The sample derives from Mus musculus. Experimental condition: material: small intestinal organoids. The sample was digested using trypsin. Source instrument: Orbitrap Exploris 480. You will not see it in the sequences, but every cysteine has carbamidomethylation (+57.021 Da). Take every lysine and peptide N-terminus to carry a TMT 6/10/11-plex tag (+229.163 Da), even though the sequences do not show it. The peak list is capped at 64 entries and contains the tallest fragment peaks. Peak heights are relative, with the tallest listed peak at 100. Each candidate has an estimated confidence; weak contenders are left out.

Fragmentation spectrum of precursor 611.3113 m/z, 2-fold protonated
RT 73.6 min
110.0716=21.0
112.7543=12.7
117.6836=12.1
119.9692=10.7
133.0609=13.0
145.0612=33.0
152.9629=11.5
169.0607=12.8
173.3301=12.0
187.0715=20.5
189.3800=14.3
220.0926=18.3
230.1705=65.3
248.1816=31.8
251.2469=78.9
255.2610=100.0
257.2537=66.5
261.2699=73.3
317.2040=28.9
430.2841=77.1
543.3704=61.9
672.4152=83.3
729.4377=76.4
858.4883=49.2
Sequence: SLLEGEGSSGG
Est. probability: 99%
Alternative assignments: none found
Mods: only the fixed ones | Elemental formula: C47[13C]4H85N12[15N]O21 | Theoretical neutral mass: 1220.6088 Da | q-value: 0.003 | Source protein: Keratin, type I cytoskeletal 10 (KRT10, P13645) | Protein positions: 451-461 | Order taken from the database: G7-S8
What each peak is: 133.06 y2 | 145.06 int GS | 169.06 int EG-18 | 187.07 int EG | 220.09 y3 | 230.17 cleaved tag | 317.20 b1 | 430.28 b2 | 543.37 b3 | 672.42 b4 | 729.44 b5 | 858.49 b6